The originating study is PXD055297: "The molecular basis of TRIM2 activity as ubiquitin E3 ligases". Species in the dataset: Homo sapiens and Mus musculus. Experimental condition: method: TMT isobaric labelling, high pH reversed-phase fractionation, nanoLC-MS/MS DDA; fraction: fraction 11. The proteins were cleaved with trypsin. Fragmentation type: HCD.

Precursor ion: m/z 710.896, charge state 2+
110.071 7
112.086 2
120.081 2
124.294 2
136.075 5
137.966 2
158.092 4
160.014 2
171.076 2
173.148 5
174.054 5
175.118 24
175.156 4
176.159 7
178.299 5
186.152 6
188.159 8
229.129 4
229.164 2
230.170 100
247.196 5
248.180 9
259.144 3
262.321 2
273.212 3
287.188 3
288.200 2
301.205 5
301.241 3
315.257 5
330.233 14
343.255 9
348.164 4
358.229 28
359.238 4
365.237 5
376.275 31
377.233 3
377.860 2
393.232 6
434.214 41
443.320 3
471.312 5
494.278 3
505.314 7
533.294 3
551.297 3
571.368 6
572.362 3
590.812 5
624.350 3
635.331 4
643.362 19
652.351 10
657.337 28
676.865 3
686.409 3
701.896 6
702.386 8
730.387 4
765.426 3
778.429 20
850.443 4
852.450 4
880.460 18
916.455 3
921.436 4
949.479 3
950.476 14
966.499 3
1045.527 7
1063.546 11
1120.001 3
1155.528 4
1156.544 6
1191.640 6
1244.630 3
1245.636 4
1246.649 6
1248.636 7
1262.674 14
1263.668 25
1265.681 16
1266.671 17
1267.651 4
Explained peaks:
y1: 376.275
y2: 505.314
y4: 778.429
y6: 950.476
y7: 1063.546
b1: 358.229
b2: 471.312
b4: 643.362
b5: 730.387
b7: 1045.527
a1: 330.233
a2: 443.320
p-H2O 2+: 701.896
p-NH3 2+: 702.386
cleaved tag: 230.170
Likeliest peptide: [TMT6plex]-QIGDSWEK[TMT6plex] (prob. 0.98)
Bond coverage: 6 of 7; Peptide ends: one end was not made by the enzyme; Order taken from the database: G3-D4